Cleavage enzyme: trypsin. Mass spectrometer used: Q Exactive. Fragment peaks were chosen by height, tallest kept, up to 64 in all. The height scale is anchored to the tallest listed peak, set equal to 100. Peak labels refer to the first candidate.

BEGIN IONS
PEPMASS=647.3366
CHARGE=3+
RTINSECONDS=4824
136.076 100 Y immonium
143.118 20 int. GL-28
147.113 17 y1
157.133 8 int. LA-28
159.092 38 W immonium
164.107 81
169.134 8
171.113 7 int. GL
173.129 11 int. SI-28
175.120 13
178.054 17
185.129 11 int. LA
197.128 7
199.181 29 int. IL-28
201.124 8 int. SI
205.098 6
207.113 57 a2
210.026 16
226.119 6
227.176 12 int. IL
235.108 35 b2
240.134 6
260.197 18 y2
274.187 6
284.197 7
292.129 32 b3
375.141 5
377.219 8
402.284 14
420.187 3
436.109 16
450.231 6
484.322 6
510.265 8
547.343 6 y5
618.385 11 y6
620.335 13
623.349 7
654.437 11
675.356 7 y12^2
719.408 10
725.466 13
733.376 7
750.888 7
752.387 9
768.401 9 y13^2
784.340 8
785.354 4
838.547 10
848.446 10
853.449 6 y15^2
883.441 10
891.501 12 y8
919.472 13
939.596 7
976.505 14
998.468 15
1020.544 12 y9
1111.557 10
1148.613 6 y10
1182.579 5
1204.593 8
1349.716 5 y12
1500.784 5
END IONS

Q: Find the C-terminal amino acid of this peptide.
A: Lysine [K].

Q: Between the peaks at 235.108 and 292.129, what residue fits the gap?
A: Observed 57.021, residue mass 57.021, matched to glycine (G).

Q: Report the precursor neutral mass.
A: The value is 1938.988 Da, the product of (m/z − 1.00728) and 3.

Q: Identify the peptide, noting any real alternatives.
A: {"YAGLWSNKEC[Carbamidomethyl]LASSILK": "99%"}